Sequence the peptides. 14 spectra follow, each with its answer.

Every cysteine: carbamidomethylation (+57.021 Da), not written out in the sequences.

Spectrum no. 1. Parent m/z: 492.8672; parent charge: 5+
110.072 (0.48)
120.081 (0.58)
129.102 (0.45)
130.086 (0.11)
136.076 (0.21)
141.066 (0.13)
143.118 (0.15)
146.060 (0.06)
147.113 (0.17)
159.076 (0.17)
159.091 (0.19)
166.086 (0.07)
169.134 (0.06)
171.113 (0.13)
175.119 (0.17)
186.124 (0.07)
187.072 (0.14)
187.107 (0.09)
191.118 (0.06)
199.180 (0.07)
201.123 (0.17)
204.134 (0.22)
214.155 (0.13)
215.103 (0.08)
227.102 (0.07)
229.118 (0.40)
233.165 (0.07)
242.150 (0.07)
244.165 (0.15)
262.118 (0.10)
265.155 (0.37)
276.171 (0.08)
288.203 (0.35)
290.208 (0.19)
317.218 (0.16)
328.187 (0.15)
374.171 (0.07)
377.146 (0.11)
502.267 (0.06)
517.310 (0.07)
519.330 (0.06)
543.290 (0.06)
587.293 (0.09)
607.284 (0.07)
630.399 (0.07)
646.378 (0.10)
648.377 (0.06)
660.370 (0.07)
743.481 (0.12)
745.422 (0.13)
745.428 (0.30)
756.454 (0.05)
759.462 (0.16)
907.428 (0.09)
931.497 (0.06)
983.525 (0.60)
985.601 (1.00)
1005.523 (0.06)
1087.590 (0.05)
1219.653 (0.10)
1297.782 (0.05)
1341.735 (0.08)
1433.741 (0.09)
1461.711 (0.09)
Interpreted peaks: 147.113 is y1 +K, 204.134 is y2 +G, 317.218 is y3 +L, 646.378 is y6 +DTI, 759.462 is y7 +I, 1341.735 is y13, 130.086 is y1-NH3, 186.124 is y2-H2O, 187.107 is y2-NH3, 129.102 is a2, 110.072 is immonium H
Best match: VGEDGSKPVHLSGSTHIIDTILGK [90%]

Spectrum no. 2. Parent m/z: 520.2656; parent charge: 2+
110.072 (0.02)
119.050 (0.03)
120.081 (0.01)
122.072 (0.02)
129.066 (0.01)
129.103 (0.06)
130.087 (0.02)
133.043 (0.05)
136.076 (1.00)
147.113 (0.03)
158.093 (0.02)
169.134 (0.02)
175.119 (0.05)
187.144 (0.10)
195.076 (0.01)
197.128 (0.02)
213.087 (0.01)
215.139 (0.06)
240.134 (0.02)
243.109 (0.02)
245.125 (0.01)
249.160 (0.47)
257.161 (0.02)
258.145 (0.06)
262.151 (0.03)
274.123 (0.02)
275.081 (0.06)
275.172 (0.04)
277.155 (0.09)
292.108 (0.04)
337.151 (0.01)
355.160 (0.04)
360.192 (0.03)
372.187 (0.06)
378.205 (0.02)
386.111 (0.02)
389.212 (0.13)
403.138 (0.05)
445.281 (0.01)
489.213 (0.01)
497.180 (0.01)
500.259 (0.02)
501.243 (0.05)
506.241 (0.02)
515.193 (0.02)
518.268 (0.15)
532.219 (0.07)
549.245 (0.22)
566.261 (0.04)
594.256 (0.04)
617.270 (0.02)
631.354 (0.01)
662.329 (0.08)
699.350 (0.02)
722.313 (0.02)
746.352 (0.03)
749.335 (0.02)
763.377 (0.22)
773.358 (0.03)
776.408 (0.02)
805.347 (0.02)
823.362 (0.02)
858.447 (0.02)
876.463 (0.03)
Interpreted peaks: 147.113 is y1 +K, 275.172 is y2 +Q, 389.212 is y3 +N, 549.245 is y4 +C, 662.329 is y5 +I, 763.377 is y6 +T, 876.463 is y7 +L, 277.155 is b2 +YL, 378.205 is b3 +T, 129.103 is y1-H2O, 130.087 is y1-NH3, 257.161 is y2-H2O, 258.145 is y2-NH3, 372.187 is y3-NH3, 532.219 is y4-NH3, 746.352 is y6-NH3, 858.447 is y7-H2O, 360.192 is b3-H2O, 249.160 is a2, 187.144 is internal LT-CO, 197.128 is internal LT-H2O, 215.139 is internal LT, 243.109 is internal NQ, 274.123 is internal IC, 275.081 is internal CN, 403.138 is internal CNQ, 489.213 is internal TICN, 133.043 is immonium C(cam), 136.076 is immonium Y
Best match: YLTICNQK [99%]

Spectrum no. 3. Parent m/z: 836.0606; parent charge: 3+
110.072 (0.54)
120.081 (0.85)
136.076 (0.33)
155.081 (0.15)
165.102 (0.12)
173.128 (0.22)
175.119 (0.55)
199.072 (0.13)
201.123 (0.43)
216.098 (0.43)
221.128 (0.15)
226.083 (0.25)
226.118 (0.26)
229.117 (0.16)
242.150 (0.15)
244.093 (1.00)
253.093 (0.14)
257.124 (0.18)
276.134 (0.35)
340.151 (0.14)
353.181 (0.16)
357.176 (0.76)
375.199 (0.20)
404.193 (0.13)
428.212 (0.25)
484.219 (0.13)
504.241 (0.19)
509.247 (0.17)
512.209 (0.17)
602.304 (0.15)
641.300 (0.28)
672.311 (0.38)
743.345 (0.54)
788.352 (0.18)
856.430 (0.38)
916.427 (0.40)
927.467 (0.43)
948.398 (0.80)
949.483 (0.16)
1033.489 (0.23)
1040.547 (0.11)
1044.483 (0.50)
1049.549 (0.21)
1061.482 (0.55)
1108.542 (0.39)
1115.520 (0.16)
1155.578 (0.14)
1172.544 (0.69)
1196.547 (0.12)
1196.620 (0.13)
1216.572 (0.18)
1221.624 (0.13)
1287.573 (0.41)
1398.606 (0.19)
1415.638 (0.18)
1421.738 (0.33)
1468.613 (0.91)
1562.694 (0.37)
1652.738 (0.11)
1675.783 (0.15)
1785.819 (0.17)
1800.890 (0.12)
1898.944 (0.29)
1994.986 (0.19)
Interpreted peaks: 175.119 is y1 +R, 375.199 is y3 +AE, 504.241 is y4 +E, 641.300 is y5 +H, 916.427 is y8 +GAF, 1044.483 is y10 +GA, 1115.520 is y11 +A, 1172.544 is y12 +G, 1287.573 is y13 +D, 1415.638 is y14 +Q, 1562.694 is y15 +F, 1675.783 is y16 +L, 244.093 is b2 +NE, 357.176 is b3 +L, 428.212 is b4 +A, 1398.606 is y14-NH3, 1785.819 is y17-H2O, 226.083 is b2-H2O, 340.151 is b3-NH3, 216.098 is a2, 242.150 is internal QL, 257.124 is internal QQ, 276.134 is internal FQ, 404.193 is internal FQQ, 110.072 is immonium H, 120.081 is immonium F
Best match: NELAFQQLFQDGAGAGAFHEAER [99%]

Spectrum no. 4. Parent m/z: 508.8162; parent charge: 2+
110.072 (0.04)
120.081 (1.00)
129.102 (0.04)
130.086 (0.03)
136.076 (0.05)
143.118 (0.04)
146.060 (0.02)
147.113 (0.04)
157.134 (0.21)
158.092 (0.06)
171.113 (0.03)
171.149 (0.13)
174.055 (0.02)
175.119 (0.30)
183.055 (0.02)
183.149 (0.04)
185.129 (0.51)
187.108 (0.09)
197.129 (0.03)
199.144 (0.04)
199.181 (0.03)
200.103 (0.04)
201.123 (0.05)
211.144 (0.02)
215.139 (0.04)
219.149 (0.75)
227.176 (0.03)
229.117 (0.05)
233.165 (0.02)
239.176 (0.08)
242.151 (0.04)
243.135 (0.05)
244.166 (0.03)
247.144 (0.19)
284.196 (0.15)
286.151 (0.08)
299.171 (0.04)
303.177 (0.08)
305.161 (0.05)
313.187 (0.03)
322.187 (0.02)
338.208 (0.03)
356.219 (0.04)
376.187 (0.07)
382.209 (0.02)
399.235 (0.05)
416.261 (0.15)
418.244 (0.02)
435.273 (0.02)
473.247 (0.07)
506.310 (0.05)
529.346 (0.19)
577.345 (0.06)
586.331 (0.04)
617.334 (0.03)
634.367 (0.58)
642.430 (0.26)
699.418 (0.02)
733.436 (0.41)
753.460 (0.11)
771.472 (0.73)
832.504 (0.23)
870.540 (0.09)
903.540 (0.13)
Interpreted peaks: 175.119 is y1 +R, 322.187 is y2 +F, 435.273 is y3 +L, 506.310 is y4 +A, 577.345 is y5 +A, 634.367 is y6 +G, 733.436 is y7 +V, 832.504 is y8 +V, 903.540 is y9 +A, 185.129 is b2 +IA, 284.196 is b3 +V, 158.092 is y1-NH3, 305.161 is y2-NH3, 418.244 is y3-NH3, 617.334 is y6-NH3, 157.134 is a2, 143.118 is internal AV-CO, 171.113 is internal AV, 171.149 is internal VV-CO, 199.144 is internal VV, 200.103 is internal GAA, 299.171 is internal VGAA, 313.187 is internal GAAL, 120.081 is immonium F
Best match: IAVVGAALFR [99%]

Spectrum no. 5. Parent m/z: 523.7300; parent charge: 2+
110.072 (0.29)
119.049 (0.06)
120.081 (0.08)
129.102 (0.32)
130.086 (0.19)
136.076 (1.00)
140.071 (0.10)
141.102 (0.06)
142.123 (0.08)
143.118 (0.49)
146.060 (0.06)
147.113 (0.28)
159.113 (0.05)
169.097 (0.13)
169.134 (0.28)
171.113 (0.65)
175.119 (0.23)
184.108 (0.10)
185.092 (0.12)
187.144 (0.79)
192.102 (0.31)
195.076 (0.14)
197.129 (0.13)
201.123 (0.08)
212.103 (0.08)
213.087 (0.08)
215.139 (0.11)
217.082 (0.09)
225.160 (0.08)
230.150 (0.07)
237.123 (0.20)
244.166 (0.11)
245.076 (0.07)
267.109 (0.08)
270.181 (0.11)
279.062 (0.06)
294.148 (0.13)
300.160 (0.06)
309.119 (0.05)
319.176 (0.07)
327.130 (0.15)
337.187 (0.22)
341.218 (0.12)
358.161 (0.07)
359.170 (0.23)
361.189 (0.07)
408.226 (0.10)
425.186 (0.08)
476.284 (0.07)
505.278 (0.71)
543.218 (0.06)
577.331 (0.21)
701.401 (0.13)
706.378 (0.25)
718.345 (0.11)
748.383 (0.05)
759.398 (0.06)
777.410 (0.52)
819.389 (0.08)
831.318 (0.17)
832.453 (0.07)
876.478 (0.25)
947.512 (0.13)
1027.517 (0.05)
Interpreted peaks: 147.113 is y1 +K, 294.148 is y2 +M(ox), 425.186 is y3 +M, 129.102 is y1-H2O, 130.086 is y1-NH3, 230.150 is y2-CH4SO, 361.189 is y3-CH4SO, 718.345 is y6-CH4SO, 819.389 is y7-CH4SO, 237.123 is a2, 136.076 is immonium Y
Best match: YTDELMM(ox)K [85%]

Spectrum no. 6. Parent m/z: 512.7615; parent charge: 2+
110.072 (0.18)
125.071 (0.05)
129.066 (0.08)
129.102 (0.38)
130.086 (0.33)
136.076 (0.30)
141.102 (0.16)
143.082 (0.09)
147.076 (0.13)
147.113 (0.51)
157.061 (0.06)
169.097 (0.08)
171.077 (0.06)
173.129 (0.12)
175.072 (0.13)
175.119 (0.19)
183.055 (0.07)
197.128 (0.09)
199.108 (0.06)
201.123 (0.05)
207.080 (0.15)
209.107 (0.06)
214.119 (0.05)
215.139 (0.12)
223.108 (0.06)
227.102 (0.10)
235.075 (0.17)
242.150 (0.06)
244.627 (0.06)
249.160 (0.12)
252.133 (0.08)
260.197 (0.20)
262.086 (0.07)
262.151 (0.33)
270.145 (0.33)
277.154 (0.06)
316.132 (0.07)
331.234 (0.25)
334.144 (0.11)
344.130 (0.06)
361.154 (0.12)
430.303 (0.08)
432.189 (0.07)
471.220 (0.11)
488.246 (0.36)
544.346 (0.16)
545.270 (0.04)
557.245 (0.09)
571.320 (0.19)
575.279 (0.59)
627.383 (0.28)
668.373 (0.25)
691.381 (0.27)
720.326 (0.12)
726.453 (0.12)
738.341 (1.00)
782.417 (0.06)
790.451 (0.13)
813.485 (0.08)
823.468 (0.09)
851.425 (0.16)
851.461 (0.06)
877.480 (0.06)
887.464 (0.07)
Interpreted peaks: 147.113 is y1 +K, 260.197 is y2 +L, 331.234 is y3 +A, 430.303 is y4 +V, 544.346 is y5 +N, 691.381 is y6 +M(ox), 790.451 is y7 +V, 877.480 is y8 +S, 235.075 is b2 +M(ox)S, 334.144 is b3 +V, 129.102 is y1-H2O, 130.086 is y1-NH3, 627.383 is y6-CH4SO, 726.453 is y7-CH4SO, 813.485 is y8-CH4SO, 171.077 is b2-CH4SO, 270.145 is b3-CH4SO, 316.132 is b3-H2O, 207.080 is a2, 361.154 is internal VM(ox)N, 432.189 is internal M(ox)NVA
Best match: M(ox)SVM(ox)NVALK [99%]

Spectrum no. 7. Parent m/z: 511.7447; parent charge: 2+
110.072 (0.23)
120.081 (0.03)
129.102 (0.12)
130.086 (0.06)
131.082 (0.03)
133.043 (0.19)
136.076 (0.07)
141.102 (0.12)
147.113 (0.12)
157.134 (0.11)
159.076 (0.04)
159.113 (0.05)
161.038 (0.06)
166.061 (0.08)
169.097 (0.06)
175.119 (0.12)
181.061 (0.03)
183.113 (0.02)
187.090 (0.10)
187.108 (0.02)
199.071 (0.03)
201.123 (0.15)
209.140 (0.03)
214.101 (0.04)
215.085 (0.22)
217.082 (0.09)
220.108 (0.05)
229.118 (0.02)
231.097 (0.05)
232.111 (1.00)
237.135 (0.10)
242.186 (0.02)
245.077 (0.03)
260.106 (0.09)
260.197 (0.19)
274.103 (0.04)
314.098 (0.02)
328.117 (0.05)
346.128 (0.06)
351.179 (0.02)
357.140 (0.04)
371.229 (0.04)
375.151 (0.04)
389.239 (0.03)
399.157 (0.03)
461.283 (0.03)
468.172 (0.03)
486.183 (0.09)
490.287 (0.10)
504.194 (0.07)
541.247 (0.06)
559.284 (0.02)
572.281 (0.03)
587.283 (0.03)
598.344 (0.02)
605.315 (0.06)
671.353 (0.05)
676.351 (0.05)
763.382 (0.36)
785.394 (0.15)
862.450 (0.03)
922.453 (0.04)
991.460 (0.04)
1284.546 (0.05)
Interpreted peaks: 147.113 is y1 +K, 260.197 is y2 +L, 389.239 is y3 +E, 490.287 is y4 +T, 605.315 is y5 +D, 676.351 is y6 +A, 763.382 is y7 +S, 862.450 is y8 +V, 260.106 is b2 +CV, 129.102 is y1-H2O, 130.086 is y1-NH3, 242.186 is y2-H2O, 371.229 is y3-H2O, 237.135 is y4-NH3++, 133.043 is a1, 232.111 is a2, 131.082 is internal SA-CO, 159.076 is internal SA, 159.113 is internal VS-CO, 169.097 is internal VS-H2O, 187.108 is internal VS, 199.071 is internal DT-H2O, 217.082 is internal DT, 231.097 is internal TE, 274.103 is internal SAD, 375.151 is internal SADT
Best match: CVSADTELK [99%]

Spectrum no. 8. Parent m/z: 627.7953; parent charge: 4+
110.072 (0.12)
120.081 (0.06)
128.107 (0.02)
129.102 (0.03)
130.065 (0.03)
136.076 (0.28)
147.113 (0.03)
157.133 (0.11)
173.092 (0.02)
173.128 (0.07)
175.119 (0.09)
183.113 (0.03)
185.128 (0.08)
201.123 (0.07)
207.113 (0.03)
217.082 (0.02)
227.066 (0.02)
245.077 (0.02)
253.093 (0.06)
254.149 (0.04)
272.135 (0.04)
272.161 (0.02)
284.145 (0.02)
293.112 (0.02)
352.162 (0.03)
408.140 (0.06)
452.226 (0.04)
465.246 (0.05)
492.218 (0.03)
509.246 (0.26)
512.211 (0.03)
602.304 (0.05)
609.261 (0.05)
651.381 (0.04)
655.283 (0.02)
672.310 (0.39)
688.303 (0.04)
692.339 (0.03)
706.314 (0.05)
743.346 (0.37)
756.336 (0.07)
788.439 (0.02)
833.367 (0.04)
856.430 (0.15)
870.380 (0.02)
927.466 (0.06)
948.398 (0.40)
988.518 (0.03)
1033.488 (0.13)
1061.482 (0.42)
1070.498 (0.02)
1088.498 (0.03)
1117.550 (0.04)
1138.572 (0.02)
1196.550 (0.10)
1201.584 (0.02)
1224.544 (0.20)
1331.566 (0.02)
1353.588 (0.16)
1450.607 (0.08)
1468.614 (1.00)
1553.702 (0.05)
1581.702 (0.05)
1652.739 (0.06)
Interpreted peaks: 175.119 is y1 +R, 452.226 is y3 +YN, 509.246 is y4 +G, 672.310 is y5 +Y, 743.346 is y6 +A, 856.430 is y7 +I, 927.466 is y8 +A, 253.093 is b2 +HD, 352.162 is b3 +V, 465.246 is b4 +I, 602.304 is b5 +H, 833.367 is b7 +AC, 948.398 is b8 +D, 1061.482 is b9 +L, 1224.544 is b10 +Y, 1353.588 is b11 +E, 1468.614 is b12 +D, 1581.702 is b13 +I, 1652.739 is b14 +A, 272.135 is y2-NH3, 492.218 is y4-NH3, 655.283 is y5-NH3, 1070.498 is y18-NH3++, 1450.607 is b12-H2O, 1033.488 is a9, 1196.550 is a10, 1553.702 is a13, 157.133 is internal IA-CO, 185.128 is internal IA, 217.082 is internal ED-CO, 227.066 is internal ED-H2O, 245.077 is internal ED, 293.112 is internal YE, 408.140 is internal YED, 110.072 is immonium H, 136.076 is immonium Y
Best match: HDVIHACDLYEDIAIAYGYNR [99%]

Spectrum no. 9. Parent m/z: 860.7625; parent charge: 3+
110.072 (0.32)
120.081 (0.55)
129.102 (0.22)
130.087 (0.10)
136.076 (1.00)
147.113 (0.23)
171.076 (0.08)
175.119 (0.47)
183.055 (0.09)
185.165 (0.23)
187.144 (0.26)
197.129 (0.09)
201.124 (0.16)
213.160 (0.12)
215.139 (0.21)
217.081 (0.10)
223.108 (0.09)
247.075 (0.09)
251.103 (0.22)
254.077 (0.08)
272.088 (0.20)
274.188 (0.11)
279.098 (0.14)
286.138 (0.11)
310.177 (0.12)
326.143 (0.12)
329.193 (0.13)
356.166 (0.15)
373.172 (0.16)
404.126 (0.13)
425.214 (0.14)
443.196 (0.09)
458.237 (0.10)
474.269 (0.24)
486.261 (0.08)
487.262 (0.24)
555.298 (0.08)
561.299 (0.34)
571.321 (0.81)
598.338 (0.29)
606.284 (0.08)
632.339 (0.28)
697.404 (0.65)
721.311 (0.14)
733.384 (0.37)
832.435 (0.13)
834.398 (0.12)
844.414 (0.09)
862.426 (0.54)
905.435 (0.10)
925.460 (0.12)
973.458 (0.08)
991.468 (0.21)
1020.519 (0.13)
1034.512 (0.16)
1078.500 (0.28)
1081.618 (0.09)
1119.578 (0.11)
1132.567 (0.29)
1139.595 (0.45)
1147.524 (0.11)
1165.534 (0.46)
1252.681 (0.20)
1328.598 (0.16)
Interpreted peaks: 175.119 is y1 +R, 474.269 is y4 +GLE, 561.299 is y5 +S, 632.339 is y6 +A, 733.384 is y7 +T, 862.426 is y8 +E, 991.468 is y9 +E, 1078.500 is y10 +S, 1165.534 is y11 +S, 1328.598 is y12 +Y, 215.139 is b2 +TL, 598.338 is b5 +FVH, 697.404 is b6 +V, 1139.595 is b10, 1252.681 is b11 +I, 844.414 is y8-H2O, 973.458 is y9-H2O, 1147.524 is y11-H2O, 197.129 is b2-H2O, 187.144 is a2, 217.081 is internal SE, 223.108 is internal YS-CO, 247.075 is internal MD, 251.103 is internal YS, 443.196 is internal PVMD, 110.072 is immonium H, 120.081 is immonium F, 136.076 is immonium Y
Best match: TLFVHVPVMDIYSSEETASGLER [99%]

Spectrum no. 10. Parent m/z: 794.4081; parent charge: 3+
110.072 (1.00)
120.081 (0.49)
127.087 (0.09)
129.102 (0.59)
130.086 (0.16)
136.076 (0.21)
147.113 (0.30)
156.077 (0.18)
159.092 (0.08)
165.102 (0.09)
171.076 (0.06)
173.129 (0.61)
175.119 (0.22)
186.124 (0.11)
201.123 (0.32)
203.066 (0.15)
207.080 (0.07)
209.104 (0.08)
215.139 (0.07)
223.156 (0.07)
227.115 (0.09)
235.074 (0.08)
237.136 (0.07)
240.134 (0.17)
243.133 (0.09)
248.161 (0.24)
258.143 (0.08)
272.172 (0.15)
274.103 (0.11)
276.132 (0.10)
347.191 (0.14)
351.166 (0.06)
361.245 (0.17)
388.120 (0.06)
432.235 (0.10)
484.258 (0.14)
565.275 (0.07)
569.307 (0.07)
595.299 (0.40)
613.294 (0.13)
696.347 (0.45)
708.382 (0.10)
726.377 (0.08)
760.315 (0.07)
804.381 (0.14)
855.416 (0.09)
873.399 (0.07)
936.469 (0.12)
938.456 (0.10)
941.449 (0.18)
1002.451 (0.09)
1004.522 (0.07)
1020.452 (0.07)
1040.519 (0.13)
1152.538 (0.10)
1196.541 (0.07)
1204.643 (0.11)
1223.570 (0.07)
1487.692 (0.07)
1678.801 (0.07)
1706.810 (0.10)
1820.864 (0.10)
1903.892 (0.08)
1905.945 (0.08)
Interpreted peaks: 147.113 is y1 +K, 248.161 is y2 +T, 361.245 is y3 +L, 1004.522 is y9, 1204.643 is y11 +SI, 201.123 is b2 +SI, 941.449 is b9, 1040.519 is b10 +V, 804.381 is b15++, 1706.810 is b16 +V, 1820.864 is b17 +N, 129.102 is y1-H2O, 130.086 is y1-NH3, 1903.892 is b18-H2O, 173.129 is a2, 209.104 is internal HA, 215.139 is internal LT, 237.136 is internal VH, 276.132 is internal FQ, 110.072 is immonium H, 120.081 is immonium F
Best match: SIFQGHAAEVHSIDDVNTVLTK [99%]

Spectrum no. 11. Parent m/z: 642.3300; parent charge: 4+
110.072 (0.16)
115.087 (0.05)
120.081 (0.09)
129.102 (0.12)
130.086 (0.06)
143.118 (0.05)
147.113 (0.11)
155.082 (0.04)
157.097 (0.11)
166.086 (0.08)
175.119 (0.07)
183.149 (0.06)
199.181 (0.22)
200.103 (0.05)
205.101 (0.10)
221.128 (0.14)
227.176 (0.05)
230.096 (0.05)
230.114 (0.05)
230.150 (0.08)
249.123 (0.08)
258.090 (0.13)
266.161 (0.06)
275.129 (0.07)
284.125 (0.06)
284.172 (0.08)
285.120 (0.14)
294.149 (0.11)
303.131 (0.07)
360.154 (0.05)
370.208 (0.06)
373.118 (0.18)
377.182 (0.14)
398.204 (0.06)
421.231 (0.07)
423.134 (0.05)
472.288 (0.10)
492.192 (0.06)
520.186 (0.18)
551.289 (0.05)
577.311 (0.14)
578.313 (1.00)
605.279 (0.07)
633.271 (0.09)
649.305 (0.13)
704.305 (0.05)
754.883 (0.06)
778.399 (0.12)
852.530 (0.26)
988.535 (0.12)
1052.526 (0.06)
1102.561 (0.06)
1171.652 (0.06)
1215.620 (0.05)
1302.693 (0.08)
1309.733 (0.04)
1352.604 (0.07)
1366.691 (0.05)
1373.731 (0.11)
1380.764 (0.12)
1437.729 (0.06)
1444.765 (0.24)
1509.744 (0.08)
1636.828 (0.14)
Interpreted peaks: 147.113 is y1 +K, 284.172 is y2 +H, 421.231 is y3 +H, 778.399 is y7, 988.535 is y9 +PI, 1636.828 is y15, 227.176 is b2 +LI, 129.102 is y1-H2O, 130.086 is y1-NH3, 266.161 is y2-H2O, 199.181 is a2, 373.118 is internal PCD, 398.204 is internal PAQT, 423.134 is internal CDF, 520.186 is internal PCDF, 633.271 is internal PCDFI, 649.305 is internal PAQTHN, 704.305 is internal PCDFIA, 110.072 is immonium H, 120.081 is immonium F
Best match: LIPCDFIAPAQTHNPISNGVHHK [90%]

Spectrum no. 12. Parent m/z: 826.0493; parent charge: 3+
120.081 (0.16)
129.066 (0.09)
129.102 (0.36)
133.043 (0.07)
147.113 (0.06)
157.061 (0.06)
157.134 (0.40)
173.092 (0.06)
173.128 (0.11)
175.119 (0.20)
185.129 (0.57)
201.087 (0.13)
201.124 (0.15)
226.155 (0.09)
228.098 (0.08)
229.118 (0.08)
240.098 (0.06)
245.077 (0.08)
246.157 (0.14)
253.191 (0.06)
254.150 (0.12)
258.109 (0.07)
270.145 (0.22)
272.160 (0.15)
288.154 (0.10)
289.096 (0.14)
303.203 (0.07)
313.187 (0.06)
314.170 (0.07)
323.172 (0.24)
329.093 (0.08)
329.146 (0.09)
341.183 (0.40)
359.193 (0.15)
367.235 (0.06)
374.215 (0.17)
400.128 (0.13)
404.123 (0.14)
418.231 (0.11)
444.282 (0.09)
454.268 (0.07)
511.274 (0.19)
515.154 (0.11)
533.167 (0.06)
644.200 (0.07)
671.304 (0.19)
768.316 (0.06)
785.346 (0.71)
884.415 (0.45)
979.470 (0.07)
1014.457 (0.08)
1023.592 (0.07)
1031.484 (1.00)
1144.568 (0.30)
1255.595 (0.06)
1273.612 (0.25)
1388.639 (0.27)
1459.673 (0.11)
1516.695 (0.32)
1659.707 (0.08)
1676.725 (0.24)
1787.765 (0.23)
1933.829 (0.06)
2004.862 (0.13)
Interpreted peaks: 175.119 is y1 +R, 246.157 is y2 +A, 374.215 is y3 +Q, 511.274 is y4 +H, 671.304 is y5 +C, 785.346 is y6 +N, 884.415 is y7 +V, 1031.484 is y8 +F, 1144.568 is y9 +I, 1273.612 is y10 +E, 1388.639 is y11 +D, 1459.673 is y12 +A, 1516.695 is y13 +G, 1676.725 is y14 +C, 1933.829 is y16 +EQ, 2004.862 is y17 +A, 185.129 is b2 +LA, 272.160 is b3 +S, 359.193 is b4 +S, 768.316 is y6-NH3, 1014.457 is y8-NH3, 1255.595 is y10-H2O, 1659.707 is y14-NH3, 1787.765 is y15-NH3, 254.150 is b3-H2O, 341.183 is b4-H2O, 454.268 is b5-H2O, 157.134 is a2, 129.066 is internal GA, 173.092 is internal AE-CO, 173.128 is internal SI-CO, 201.087 is internal AE, 201.124 is internal SI, 240.098 is internal EQ-H2O, 245.077 is internal DE, 258.109 is internal EQ, 270.145 is internal SSI-H2O, 288.154 is internal SSI, 289.096 is internal QC, 314.170 is internal IAE, 329.146 is internal AEQ, 404.123 is internal CGAD, 120.081 is immonium F, 133.043 is immonium C(cam)
Best match: LASSIAEQCGADEIFVNCHQAR [99%]

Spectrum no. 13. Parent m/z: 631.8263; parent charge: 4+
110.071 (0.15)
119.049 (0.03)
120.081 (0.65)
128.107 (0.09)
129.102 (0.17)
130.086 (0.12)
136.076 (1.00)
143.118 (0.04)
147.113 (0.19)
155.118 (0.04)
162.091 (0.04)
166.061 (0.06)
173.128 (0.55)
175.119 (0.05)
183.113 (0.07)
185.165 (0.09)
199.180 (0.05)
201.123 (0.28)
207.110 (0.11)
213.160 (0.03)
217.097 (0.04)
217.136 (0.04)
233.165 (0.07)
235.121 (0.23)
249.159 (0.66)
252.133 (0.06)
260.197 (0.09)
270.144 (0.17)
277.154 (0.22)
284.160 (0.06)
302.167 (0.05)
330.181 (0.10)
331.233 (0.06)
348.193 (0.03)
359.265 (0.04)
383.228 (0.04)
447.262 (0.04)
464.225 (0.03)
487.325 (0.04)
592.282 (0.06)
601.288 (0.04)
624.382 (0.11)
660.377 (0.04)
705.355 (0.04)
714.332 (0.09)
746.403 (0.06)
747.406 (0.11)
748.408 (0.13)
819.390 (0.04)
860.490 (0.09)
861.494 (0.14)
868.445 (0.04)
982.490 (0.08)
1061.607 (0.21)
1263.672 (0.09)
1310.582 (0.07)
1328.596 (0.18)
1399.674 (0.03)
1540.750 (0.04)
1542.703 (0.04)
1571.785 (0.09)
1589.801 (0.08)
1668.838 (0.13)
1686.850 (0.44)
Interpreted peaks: 147.113 is y1 +K, 260.197 is y2 +L, 359.265 is y3 +V, 487.325 is y4 +Q, 624.382 is y5 +H, 868.445 is y7 +ED, 982.490 is y8 +N, 1589.801 is y13, 1686.850 is y14 +P, 277.154 is b2 +YL, 129.102 is y1-H2O, 130.086 is y1-NH3, 1571.785 is y13-H2O, 1668.838 is y14-H2O, 249.159 is a2, 173.128 is internal SI-CO, 183.113 is internal SI-H2O, 185.165 is internal IV-CO, 201.123 is internal SI, 213.160 is internal IV, 330.181 is internal LFS-H2O, 348.193 is internal LFS, 447.262 is internal FSIV, 464.225 is internal PHTQ, 592.282 is internal PHTQQ, 110.071 is immonium H, 120.081 is immonium F, 136.076 is immonium Y
Best match: YLFSIVDPHTQQLNEDHQVLK [99%]

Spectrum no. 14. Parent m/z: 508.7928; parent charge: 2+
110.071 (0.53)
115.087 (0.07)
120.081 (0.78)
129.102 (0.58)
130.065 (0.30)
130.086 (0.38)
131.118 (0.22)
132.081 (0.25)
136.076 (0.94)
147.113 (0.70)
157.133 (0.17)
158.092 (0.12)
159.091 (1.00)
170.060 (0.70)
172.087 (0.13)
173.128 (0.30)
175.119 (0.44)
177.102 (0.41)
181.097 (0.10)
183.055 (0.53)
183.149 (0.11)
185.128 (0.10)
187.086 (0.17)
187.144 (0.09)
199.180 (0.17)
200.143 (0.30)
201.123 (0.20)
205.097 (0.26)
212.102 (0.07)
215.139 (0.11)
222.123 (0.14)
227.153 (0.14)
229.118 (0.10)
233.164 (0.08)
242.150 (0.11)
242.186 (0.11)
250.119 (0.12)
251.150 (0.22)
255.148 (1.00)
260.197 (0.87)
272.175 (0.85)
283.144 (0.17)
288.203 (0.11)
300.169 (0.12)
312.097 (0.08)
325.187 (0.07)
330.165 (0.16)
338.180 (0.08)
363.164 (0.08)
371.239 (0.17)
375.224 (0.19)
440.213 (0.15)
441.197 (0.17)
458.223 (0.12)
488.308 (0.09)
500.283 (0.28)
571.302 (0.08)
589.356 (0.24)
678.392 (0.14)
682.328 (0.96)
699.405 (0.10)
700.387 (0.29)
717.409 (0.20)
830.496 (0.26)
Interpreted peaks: 147.113 is y1 +K, 260.197 is y2 +L, 375.224 is y3 +D, 488.308 is y4 +L, 589.356 is y5 +T, 717.409 is y6 +Q, 830.496 is y7 +L, 300.169 is b2 +WL, 129.102 is y1-H2O, 130.086 is y1-NH3, 242.186 is y2-H2O, 699.405 is y6-H2O, 700.387 is y6-NH3, 272.175 is a2, 500.283 is precursor-NH3++, 330.165 is internal TLD, 458.223 is internal QTLD, 159.091 is immonium W
Best match: WLQTLDLK [99%]

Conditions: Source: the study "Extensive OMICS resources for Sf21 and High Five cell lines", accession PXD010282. The study covers Spodoptera frugiperda and Trichoplusia ni. The digest was prepared with trypsin. Fragment m/z values are singly charged equivalents where a charge could be assigned, and as recorded otherwise.